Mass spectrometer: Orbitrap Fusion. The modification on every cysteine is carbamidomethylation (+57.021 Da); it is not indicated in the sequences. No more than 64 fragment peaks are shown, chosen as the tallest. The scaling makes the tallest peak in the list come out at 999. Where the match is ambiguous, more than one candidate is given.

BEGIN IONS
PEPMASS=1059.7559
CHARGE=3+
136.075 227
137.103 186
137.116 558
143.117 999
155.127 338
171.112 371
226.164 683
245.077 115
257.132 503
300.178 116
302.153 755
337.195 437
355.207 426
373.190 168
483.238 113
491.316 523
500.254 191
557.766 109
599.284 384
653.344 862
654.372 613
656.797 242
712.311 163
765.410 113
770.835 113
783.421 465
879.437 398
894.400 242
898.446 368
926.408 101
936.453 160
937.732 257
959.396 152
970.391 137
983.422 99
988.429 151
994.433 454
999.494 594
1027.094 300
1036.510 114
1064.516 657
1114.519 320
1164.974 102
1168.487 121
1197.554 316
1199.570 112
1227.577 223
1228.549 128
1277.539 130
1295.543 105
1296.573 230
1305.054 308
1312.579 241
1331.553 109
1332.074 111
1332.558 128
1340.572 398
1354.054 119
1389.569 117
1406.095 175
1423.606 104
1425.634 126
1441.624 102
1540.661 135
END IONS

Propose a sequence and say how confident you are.
GLMAGGR[+10.0083]PEGQYS[+79.9663]EDEDT[+79.9663]DTDEYK[+8.0142]EAK[+8.0142] (high)

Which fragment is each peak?
a2 143.117 | b7 653.344 | b3 302.153 | y2 226.164 | b11 1064.516 | y5 654.372 | y8 999.494 | y1-H2O 137.116 | y4 491.316 | y6 783.421 | y3-H2O 337.195 | y3 355.207 | b9 879.437 | y10-H3PO4 2+ 599.284 | b2 171.112 | y7 898.446 | y1 155.127 | y9 1114.519 | y10-H3PO4 1197.554 | precursor-H3PO4 3+ 1027.094 | y11-H3PO4 2+ 656.797 | y11-H3PO4 1312.579 | Imm-Y 136.075 | b12 1227.577 | y8 2+ 500.254 | b4 373.190 | b10 936.453 | b15-H3PO4 1540.661 | b14-H3PO4 1425.634 | y23-H3PO4 2+ 1354.054 | y24-H3PO4 2+ 1389.569 | internal YK[+8.0142] 300.178 | internal ED 245.077 | a11 1036.510 | y6-H2O 765.410 | b15-H3PO4 2+ 770.835 | a12 1199.570 | y9 2+ 557.766 | y10 1295.543 | y12-H3PO4 1441.624

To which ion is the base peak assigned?
The identity of the m/z 143.117 peak is a2: the first 2 residues (GL), charge 1+, minus CO.

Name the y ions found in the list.
y1, y2, y3, y4, y5, y6, y7, y8, y9 and y10.

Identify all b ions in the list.
b2, b3, b4, b7, b9, b10, b11 and b12.